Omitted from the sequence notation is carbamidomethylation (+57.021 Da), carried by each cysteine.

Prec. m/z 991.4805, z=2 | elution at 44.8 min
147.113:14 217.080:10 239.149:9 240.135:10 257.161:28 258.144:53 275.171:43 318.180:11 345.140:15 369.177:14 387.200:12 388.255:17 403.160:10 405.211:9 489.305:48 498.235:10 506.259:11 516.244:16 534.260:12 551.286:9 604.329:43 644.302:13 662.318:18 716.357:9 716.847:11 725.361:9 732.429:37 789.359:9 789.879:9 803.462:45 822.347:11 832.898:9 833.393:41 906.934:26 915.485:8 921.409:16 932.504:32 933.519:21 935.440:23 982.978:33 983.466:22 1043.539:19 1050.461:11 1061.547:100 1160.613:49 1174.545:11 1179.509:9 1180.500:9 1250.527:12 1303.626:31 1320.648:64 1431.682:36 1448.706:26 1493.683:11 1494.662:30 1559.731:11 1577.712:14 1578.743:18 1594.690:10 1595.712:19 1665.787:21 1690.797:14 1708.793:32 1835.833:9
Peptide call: LGFSEQCVEEAKDTIQK
Probability correct: 99%
Modified residues: only the fixed ones
Molecular formula: C84H136N22O31S
Calculated mass: 1980.9463 Da
Error: +0.1 ppm
Backbone bonds with an ion: 14 of 16
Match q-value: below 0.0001
Protein: Succinate--CoA ligase [ADP-forming] subunit beta, mitochondrial (SMACR_00014, A0A8S8ZFW9)
Residues: 210-226
Taxon: Sordaria macrospora
Stretches of unproven order: L1-F3
Peak assignments: 1061.547 y9; 1320.648 y11; 258.144 y2-NH3; 1160.613 y10; 489.305 y4; 803.462 y7; 275.171 y2; 604.329 y5; 732.429 y6; 1431.682 y12-NH3; 982.978 precursor-NH3++; 932.504 y8; 1303.626 y11-NH3; 257.161 y2-H2O; 1448.706 y12; 1043.539 y9-H2O; 662.318 b6; 388.255 y3; 516.244 b5-H2O; 921.409 b8; 345.140 internal SEQ; 147.113 y1; 644.302 b6-H2O; 1250.527 b11; 387.200 b4-H2O; 534.260 b5; 1493.683 b13; 506.259 a5; 1559.731 y13-H2O; 1050.461 b9; 318.180 b3; 822.347 b7; 217.080 internal SE; 1594.690 b14; 405.211 b4; 716.357 y12-NH3++; 1835.833 b16; 1179.509 b10; 832.898 y14++; 915.485 y8-NH3

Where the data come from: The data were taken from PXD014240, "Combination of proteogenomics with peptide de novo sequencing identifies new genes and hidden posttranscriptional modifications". The sample was sourced from Sordaria macrospora. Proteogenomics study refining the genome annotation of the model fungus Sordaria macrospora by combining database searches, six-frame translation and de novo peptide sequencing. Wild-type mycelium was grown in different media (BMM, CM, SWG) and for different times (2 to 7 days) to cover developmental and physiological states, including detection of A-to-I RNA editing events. Experimental condition: strain: R19027 (wild type); genotype: wild type; genome: PRJNA391581; material: mycelium; time: 7 days; medium: BMM liquid medium; method: trypsin digestion, pH 8. Digested with trypsin.